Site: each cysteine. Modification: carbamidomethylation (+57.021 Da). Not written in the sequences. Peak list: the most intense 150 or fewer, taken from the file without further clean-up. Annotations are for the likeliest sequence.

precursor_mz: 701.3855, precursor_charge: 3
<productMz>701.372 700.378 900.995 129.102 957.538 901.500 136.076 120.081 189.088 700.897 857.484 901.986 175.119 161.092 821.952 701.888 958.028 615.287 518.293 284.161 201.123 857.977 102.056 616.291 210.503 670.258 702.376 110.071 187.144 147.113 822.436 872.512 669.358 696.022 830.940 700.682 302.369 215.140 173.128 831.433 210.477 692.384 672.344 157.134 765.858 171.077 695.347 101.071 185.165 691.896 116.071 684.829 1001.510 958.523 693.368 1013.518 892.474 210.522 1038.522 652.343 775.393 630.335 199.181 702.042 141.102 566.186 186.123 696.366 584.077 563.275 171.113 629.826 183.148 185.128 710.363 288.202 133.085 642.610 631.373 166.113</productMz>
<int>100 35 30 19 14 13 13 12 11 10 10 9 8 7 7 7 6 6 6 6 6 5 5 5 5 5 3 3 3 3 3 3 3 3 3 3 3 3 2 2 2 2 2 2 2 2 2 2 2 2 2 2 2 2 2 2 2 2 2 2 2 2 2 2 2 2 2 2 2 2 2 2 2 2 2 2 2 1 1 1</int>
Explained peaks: 175.119 [y1 +R] | 518.293 [y4 +ELT] | 631.373 [y5 +I] | 872.512 [y7 +QL] | 821.952 [y14²⁺] | 857.484 [y15²⁺ +A] | 900.995 [y16²⁺ +S] | 957.538 [y17²⁺ +L] | 189.088 [b2 +TS] | 186.123 [y3-H2O²⁺] | 892.474 [y16-NH3²⁺] | 171.077 [b2-H2O] | 284.161 [b3-H2O] | 161.092 [a2] | 101.071 [imm. Q] | 102.056 [imm. E] | 901.500 [y16²⁺ 13C]
Proposed sequence: TSLSANNATLEKQLIELTR, 90%
PTMs: none; Theoretical neutral mass: 2101.1379 Da; Matched intensity: 27%; Backbone bonds with an ion: 8 of 18; Protein: Hyaluronan mediated motility receptor (HMMR, O75330); Organism: Homo sapiens

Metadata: Taxon: Homo sapiens. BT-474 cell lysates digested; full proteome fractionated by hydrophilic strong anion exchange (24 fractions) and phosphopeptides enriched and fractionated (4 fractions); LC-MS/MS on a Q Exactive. Recorded for this sample: material: cultured breast cancer cells; fraction: 01. enzyme=trypsin. Fragment ions were generated by HCD.